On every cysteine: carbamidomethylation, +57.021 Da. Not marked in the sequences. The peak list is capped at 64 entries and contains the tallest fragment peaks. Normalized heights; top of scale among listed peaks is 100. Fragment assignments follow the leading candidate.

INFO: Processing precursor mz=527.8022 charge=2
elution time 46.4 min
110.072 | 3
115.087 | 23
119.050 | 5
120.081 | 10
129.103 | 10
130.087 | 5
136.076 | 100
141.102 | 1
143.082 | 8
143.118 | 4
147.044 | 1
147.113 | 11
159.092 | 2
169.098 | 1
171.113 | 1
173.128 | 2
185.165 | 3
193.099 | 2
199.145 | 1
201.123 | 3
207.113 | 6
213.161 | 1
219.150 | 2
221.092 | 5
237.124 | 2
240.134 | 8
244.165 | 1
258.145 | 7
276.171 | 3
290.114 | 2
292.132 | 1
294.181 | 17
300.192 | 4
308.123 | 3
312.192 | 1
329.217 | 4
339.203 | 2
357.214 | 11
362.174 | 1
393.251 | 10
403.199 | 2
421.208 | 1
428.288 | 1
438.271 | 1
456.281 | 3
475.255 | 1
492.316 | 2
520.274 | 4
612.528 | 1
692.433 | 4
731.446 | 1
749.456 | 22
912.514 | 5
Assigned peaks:
imm(Y): 136.076
a2: 115.087
y7: 749.456
y2: 294.181
internal-GSLV: 357.214
y1: 147.113
y1-H2O: 129.103
imm(F): 120.081
y3: 393.251
internal-GSL-H2O: 240.134
b2: 143.082
internal-GSL: 258.145
y1-NH3: 130.087
internal-YG: 221.092
y8: 912.514
internal-SLV: 300.192
y6: 692.433
internal-LV-CO: 185.165
internal-SL: 201.123
y2-H2O: 276.171
internal-YGS: 308.123
internal-YG-CO: 193.099
y4: 492.316
internal-YGS-H2O: 290.114
internal-SL-CO: 173.128
internal-YGSL: 421.208
internal-VV: 199.145
internal-LV: 213.161
y7-H2O: 731.446
Peptide call: AAYGSLVVFK
Confidence in the match: 99%
Chemical formula: C51H79N11O13
Precursor error: +3.8 ppm
Intensity explained: 84%
Bond coverage: 7 of 9
Precursor neutral mass: 1053.590 Da

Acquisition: Experimental condition: organism: Treponema pedis; material: cell pellet. Cleaved with trypsin. Instrument: Q Exactive.